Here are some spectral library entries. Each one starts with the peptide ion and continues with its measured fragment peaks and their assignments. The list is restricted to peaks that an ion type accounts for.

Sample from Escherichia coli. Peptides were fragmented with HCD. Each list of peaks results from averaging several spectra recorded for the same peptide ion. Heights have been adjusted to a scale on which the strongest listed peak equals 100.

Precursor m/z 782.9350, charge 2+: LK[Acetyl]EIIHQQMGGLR
110.072, 8 (imm. H) / 126.091, 44 (imm. K(ac)-NH3) / 175.119, 23 (y1) / 243.134, 4 (int EI) / 267.170, 6 (b2-NH3)
284.197, 71 (b2) / 300.155, 9 (int K[Acetyl]E) / 402.246, 15 (y4) / 413.239, 96 (b3) / 463.735, 7 (y8 2+)
498.331, 13 (a4) / 526.323, 35 (b4) / 533.286, 13 (y5) / 639.408, 7 (b5) / 641.342, 5 (y11 2+)
661.344, 23 (y6) / 726.394, 8 (y12 2+) / 748.472, 4 (a6) / 772.374, 4 (y7-NH3) / 774.424, 5 (precursor-NH3 2+)
776.469, 12 (b6) / 789.404, 46 (y7) / 904.527, 5 (b7) / 909.440, 4 (y8-NH3) / 926.462, 100 (y8)
1032.583, 5 (b8) / 1039.547, 53 (y9) / 1152.630, 24 (y10) / 1281.672, 42 (y11)
Conf.: 0.99

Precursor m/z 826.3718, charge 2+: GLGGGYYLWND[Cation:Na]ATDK
129.103, 53 (y1-H2O) / 130.087, 41 (y1-NH3) / 136.076, 52 (imm. Y) / 143.118, 100 (a2) / 147.113, 59 (y1)
159.092, 18 (imm. W) / 171.113, 30 (b2) / 228.135, 15 (b3) / 244.130, 11 (y2-H2O) / 262.140, 45 (y2)
278.113, 11 (int GGY) / 363.189, 24 (y3) / 434.225, 22 (y4) / 685.276, 13 (y6) / 741.321, 27 (y13 2+)
817.372, 9 (precursor-H2O 2+) / 871.354, 25 (y7) / 984.438, 26 (y8) / 1147.511, 27 (y9) / 1218.518, 47 (b11)
1481.633, 27 (y13) / 1505.635, 20 (b14)
Conf.: 0.99